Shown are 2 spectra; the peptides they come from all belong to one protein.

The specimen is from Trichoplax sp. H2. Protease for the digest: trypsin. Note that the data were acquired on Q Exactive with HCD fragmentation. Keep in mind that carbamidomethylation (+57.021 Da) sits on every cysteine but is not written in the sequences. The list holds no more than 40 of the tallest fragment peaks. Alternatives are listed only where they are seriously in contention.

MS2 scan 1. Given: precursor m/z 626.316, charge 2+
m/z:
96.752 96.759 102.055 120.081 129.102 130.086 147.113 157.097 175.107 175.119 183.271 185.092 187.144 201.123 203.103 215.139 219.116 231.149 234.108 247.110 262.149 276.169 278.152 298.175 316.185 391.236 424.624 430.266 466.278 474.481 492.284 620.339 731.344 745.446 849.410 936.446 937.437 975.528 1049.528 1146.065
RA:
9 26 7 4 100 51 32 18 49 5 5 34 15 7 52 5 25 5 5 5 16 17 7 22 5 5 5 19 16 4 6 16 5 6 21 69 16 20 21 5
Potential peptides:
1. TTISNDGATIMK (99%)
Peak assignments:
ion	m/z
y1	147.113
y2	278.152
y3	391.236
y4	492.284
y6	620.339
y8	849.410
y9	936.446
y10	1049.528
b2	203.103
b3	316.185
y1-18	129.102
y1-17	130.086
b2-18	185.092
b3-18	298.175
a2	175.107
int(TI-28)	187.144
int(IS)	201.123
int(TI)	215.139

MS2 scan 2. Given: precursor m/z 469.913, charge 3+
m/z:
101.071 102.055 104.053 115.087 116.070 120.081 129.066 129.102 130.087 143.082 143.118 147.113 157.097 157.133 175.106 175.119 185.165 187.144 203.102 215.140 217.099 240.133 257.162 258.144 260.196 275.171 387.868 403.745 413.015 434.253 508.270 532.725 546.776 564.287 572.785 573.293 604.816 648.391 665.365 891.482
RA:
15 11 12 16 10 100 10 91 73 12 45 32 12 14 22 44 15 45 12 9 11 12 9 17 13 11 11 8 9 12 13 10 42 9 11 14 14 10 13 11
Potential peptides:
1. TTISNDGATIMKR (99%)
Peak assignments:
ion	m/z
y1	175.119
y3	434.253
y5	648.391
y8	891.482
y10^2+	546.776
b2	203.102
a2	175.106
imm. M	104.053

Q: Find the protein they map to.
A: T-complex protein 1 subunit eta (TRIADDRAFT_51102, B3SBX6, Trichoplax adhaerens).

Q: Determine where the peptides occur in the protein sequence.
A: TTISNDGATIMK (60-71), TTISNDGATIMKR (60-72).

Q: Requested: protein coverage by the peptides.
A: They account for 13 of the protein's 555 residues (2%).